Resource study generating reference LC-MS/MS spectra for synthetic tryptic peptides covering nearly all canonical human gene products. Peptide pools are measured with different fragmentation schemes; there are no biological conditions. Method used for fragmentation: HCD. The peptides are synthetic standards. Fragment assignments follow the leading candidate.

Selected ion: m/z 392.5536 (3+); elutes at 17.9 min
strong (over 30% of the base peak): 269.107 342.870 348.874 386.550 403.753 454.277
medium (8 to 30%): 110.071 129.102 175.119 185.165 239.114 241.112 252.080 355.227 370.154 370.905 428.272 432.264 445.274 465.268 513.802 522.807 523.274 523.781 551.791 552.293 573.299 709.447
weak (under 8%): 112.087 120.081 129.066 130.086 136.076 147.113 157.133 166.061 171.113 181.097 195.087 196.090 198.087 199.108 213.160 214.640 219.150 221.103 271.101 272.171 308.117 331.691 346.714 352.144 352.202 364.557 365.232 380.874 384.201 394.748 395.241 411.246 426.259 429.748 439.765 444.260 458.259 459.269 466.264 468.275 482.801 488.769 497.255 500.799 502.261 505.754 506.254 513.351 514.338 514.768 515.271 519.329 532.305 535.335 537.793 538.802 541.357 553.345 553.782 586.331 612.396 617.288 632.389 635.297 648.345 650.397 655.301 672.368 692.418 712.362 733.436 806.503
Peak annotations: 110.071 Imm-H; 112.087 Imm-R-NH3; 171.113 int TP-CO; 175.119 y1; 181.097 int TP-H2O; 199.108 int TP; 214.640 y3 2+; 221.103 int HT-H2O; 239.114 int HT; 241.112 a2; 269.107 b2; 346.714 y6-NH3 2+; 348.874 y9 3+; 352.144 b3-H2O; 355.227 y6 2+; 370.154 b3; 386.550 precursor-H2O 3+; 395.241 y7-NH3 2+; 403.753 y7 2+; 411.246 y3-NH3; 428.272 y3; 445.274 y8-H2O 2+; 454.277 y8 2+; 513.802 y9-H2O 2+; 522.807 y9 2+; 535.335 int PALPR; 541.357 y4; 612.396 y5; 617.288 b6-H2O; 632.389 int PPALPR; 635.297 b6; 692.418 y6-NH3; 709.447 y6; 806.503 y7
Best candidate: MHTPPALPRR [firm]
Mods: none; Precursor mass error: -0.3 ppm; Cleavages seen: 8 of 9; Neutral mass: 1174.639 Da; Order not fixed by the main ion series: P8-R9